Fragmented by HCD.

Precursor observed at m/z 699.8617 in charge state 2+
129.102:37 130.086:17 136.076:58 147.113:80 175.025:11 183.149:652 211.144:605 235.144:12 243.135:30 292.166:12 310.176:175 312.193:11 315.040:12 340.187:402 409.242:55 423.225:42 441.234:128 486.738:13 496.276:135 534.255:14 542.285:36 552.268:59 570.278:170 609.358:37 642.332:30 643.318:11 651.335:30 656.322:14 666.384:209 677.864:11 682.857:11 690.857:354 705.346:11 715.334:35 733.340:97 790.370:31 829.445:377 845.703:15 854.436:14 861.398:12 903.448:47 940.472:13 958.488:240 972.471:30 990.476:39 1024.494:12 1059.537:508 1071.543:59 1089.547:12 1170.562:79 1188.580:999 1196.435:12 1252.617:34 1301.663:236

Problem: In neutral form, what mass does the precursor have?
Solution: First m/z − 1.00728, then × 2: 1397.709 Da.

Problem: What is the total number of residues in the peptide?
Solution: Number of residues: 12.

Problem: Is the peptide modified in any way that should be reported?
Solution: None.

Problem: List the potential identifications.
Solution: PLETEYGLSVYK 0.99

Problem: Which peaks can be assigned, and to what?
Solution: y1-H2O (129.102); y1-NH3 (130.086); immonium Y (136.076); y1 (147.113); a2 (183.149); b2 (211.144); int(LE) (243.135); y2-H2O (292.166); y2 (310.176); a3 (312.193); b3 (340.187); y3 (409.242); b4-H2O (423.225); b4 (441.234); y4 (496.276); a5 (542.285); b5-H2O (552.268); b5 (570.278); y5 (609.358); y11-H2O^2 (642.332); y11^2 (651.335); y6 (666.384); p-H2O^2 (690.857); a6 (705.346); b6-H2O (715.334); b6 (733.340); b7 (790.370); y7 (829.445); b8 (903.448); y8-H2O (940.472); y8 (958.488); b9-H2O (972.471); b9 (990.476); y9 (1059.537); b10-H2O (1071.543); b10 (1089.547); y10-H2O (1170.562); y10 (1188.580); b11 (1252.617); y11 (1301.663)

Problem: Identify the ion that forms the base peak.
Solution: The m/z 1188.580 peak is y10, meaning the last 10 residues (ETEYGLSVYK), charge 1+.

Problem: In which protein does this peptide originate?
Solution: DNA replication licensing factor MCM3 (MCM3, P25205), residues 183 to 194.